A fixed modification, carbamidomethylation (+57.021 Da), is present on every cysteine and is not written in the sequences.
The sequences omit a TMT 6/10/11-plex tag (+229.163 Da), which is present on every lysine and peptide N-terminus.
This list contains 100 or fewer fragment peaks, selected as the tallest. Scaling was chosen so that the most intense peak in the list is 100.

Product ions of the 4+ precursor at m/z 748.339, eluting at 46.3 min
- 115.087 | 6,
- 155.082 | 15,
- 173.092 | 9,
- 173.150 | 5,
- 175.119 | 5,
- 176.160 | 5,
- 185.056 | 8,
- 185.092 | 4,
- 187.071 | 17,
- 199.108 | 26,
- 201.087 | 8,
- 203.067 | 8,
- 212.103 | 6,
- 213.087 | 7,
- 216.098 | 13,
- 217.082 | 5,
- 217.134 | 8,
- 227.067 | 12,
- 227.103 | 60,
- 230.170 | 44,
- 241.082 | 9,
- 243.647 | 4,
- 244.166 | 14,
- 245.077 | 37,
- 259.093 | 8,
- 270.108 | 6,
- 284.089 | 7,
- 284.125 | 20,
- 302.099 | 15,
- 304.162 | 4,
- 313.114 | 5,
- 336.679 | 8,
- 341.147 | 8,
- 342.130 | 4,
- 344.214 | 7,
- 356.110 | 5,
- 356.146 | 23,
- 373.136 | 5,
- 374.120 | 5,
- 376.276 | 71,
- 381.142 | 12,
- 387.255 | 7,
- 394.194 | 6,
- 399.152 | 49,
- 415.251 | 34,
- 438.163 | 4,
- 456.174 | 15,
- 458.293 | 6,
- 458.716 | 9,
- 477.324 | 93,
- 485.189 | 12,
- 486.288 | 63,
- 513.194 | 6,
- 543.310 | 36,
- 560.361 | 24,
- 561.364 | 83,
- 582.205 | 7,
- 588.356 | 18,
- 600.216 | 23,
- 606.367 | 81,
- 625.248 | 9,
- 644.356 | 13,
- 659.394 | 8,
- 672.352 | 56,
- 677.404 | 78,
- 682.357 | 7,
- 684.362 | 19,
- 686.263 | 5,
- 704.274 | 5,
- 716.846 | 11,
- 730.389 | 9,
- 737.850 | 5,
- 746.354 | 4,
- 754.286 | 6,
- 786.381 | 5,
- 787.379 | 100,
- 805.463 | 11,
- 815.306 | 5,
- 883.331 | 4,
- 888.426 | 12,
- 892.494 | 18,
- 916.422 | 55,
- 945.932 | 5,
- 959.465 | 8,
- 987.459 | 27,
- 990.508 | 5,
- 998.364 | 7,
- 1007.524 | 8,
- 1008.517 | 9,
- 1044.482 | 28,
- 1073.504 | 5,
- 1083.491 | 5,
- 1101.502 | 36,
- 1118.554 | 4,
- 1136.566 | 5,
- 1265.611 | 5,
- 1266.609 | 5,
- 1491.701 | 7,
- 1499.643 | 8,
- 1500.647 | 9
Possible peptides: {"GGAAGEDEAGGPEGDPEEEDSQAETK": 0.99}
PTMs: only the fixed ones | Explained intensity: 81% | Cleavages seen: 20 of 25 | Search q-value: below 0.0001 | From protein: Transforming acidic coiled-coil-containing protein 1 (TACC1, O75410) | Species: Homo sapiens | Measured neutral mass: 2989.327 Da | Residues the ladder does not order: G1-G2, P12-D15, P16-E17
Peaks accounted for:
155.082 int(GP)
173.092 int(EA-CO)
185.056 int(DS-H2O)
185.092 int(DP-CO)
187.071 int(GE)
199.108 int(PE-CO)
201.087 int(EA)
203.067 int(DS)
212.103 int(GGP)
213.087 int(DP)
216.098 int(SQ)
217.082 int(ED-CO)
227.067 int(ED-H2O)
227.103 int(PE)
230.170 intact tag
241.082 int(EE-H2O)
245.077 int(ED)
259.093 int(EE)
270.108 int(GDP)
284.089 int(GED-H2O)
284.125 int(GPE)
302.099 int(GED)
341.147 int(GGPE)
342.130 int(DPE)
344.214 b2
356.110 int(EDE-H2O)
356.146 int(PEE)
373.136 int(AGED)
374.120 int(EDE)
376.276 y1
387.255 a3
399.152 int(PEGD)
415.251 b3
458.293 a4
477.324 y2
485.189 int(PEEE)
486.288 b4
543.310 b5
588.356 y3-H2O
600.216 int(PEEED)
606.367 y3
625.248 int(PEGDPE)
644.356 a6
659.394 y4-H2O
672.352 b6
677.404 y4
746.354 y11++
787.379 b7
805.463 y5
888.426 a8
892.494 y6
916.422 b8
959.465 a9
987.459 b9
1007.524 y7
1044.482 b10
1073.504 a11
1083.491 b11-H2O
1101.502 b11
1118.554 y8-H2O
1136.566 y8
1265.611 y9
1266.609 y9 iso1
1491.701 y11
1499.643 b15
1500.647 b15 iso1

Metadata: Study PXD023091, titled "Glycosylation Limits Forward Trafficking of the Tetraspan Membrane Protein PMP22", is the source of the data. This one is from Homo sapiens. The sample: strain: HEK293; material: cell lysate; treatment: anti-myc co-immunoprecipitation (PMP22 bait); extract: anti-myc immunoprecipitate; method: TMT 6-plex, MudPIT LC-MS/MS. The peptides come from proteins digested with trypsin. The fragments were produced by HCD.